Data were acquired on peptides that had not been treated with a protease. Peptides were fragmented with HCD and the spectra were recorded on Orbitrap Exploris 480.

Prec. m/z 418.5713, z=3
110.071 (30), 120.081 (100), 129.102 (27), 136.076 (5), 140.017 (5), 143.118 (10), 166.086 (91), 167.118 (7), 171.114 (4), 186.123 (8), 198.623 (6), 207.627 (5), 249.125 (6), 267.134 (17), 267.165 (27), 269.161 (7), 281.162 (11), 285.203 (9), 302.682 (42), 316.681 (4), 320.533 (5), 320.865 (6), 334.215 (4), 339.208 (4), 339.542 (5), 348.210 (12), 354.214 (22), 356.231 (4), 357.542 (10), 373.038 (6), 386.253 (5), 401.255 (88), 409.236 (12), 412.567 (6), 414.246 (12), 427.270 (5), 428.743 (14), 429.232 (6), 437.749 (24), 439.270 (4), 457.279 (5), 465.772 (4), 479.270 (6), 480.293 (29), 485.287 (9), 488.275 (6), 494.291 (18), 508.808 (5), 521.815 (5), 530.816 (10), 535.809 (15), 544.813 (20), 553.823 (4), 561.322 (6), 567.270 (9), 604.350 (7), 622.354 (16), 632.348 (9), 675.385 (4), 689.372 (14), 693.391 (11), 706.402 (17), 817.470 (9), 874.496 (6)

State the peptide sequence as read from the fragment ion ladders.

The precursor sits at m/z 418.5713 with charge 3+, so the neutral mass is 1252.692 Da.

y ladder, starting at 19.018 for water plus a proton, read from the C-terminus:
y1 166.086: +147.068 = F
y2 267.134: +101.048 = T
y(n) 622.354: +355.220 = an unresolved gap
y(n) 693.391: +71.037 = A
Step from the final y ion to the whole peptide (MH+): 560.31 = an unresolved gap

In the b series, reading runs from the N-terminus and begins at a proton (1.007):
b2 285.203: +284.196 = a gap that could be K + R
b3 414.246: +129.043 = E
b4 561.322: +147.076 = F
b5 632.348: +71.026 = A
b6 689.372: +57.024 = G
b7 817.470: +128.098 = K
b8 874.496: +57.026 = G
Remaining mass between the last b ion and MH+ - H2O: 361.19 = an unresolved gap

Across the two ladders, b 874.496 to the complement of y 267.134: 113.08 = L/I

What the steps support is <gap 284.196>EFAGKGLTF; they leave the rest open. Read L as L or I.

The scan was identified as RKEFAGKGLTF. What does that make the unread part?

RK weighs 284.196, for the gap of 284.196.
Its calculated mass is 1252.693 Da, and the precursor gives 1252.692.

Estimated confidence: very high
Annotated peaks:
  120.081 F immonium
  143.118 internal GL-CO
  166.086 y1
  171.114 internal GL
  186.123 internal GK
  198.623 b3-H2O++
  207.627 b3++
  249.125 y2-H2O
  267.134 y2
  281.162 b4++
  285.203 b2
  302.682 y6-H2O++
  316.681 b5++
  356.231 internal GKGL
  386.253 a3
  409.236 b7++
  412.567 precursor-H2O+++
  414.246 b3
  428.743 b8-H2O++
  429.232 b8-NH3++
  437.749 b8++
  485.287 b9-H2O++
  494.291 b9++
  535.809 b10-H2O++
  544.813 b10++
  561.322 b4
  604.350 y6-H2O
  622.354 y6
  632.348 b5
  675.385 y7-H2O
  689.372 b6
  693.391 y7
  817.470 b7
  874.496 b8